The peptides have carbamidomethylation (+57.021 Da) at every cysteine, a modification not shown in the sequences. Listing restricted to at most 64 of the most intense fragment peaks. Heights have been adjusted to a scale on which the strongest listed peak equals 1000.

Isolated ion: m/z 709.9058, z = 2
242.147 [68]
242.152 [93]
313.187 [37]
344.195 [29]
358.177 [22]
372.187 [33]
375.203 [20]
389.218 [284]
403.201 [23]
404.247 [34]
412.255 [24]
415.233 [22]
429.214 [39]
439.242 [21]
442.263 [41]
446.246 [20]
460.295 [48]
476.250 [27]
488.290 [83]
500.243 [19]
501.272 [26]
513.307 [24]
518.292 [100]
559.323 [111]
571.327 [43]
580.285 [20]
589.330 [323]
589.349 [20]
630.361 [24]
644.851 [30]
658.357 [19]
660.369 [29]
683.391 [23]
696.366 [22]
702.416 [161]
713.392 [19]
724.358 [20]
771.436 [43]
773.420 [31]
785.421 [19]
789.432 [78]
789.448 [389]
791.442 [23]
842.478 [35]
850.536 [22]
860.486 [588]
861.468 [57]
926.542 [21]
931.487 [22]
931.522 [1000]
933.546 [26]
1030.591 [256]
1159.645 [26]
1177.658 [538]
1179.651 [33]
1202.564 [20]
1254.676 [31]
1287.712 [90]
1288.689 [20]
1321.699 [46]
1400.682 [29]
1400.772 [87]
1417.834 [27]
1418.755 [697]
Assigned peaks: y4 at 404.247, y5 +N at 518.292, y6 +A at 589.330, y7 +I at 702.416, y8 +S at 789.448, y9 +A at 860.486, y10 +A at 931.522, y11 +V at 1030.591, y12 +F at 1177.658, b2 +LQ at 242.152, b3 +F at 389.218, b4 +V at 488.290, b5 +A at 559.323, b6 +A at 630.361, y5-NH3 at 501.272, y8-H2O at 771.436, y9-H2O at 842.478, y12-H2O at 1159.645, y13-H2O at 1287.712, y13-NH3 at 1288.689, y13-NH3 2+ at 644.851, b13-H2O at 1254.676, a4 at 460.295, internal NSGL at 372.187, internal QFV at 375.203
Possible peptides: {"LQFVAASIANSGLK": "99%"}
Molecular formula: C64H107N17O19
Matched intensity: 70%
Observed mass: 1417.797 Da
Stretches of unproven order: L1-Q2, S11-K14

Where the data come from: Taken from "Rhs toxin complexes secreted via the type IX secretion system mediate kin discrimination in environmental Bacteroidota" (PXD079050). organism=Chryseobacterium nematophagum. Experimental condition: material: culture supernatant (secreted proteins); genotype: wild type; time: overnight culture; extract: TCA precipitation. The protease used was trypsin. The data come from timsTOF HT.